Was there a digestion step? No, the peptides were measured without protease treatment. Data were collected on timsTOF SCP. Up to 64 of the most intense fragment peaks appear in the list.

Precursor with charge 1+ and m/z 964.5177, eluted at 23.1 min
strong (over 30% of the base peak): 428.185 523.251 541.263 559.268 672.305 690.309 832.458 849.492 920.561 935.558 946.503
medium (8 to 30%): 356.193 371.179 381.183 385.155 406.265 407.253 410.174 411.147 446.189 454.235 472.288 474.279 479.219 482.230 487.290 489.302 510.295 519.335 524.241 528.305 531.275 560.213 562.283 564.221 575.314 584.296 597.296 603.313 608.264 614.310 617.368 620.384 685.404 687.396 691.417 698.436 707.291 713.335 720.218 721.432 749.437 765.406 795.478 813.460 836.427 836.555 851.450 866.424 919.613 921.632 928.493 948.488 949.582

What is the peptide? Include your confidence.
- DQTTLMKK 99%

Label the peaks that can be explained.
  519.335 y4
  620.384 y5
  721.432 y6
  849.492 y7
  446.189 b4
  690.309 b6
  832.458 y7-NH3
  428.185 b4-H2O
  541.263 b5-H2O
  672.305 b6-H2O
  946.503 parent-H2O
  474.279 internal TLMK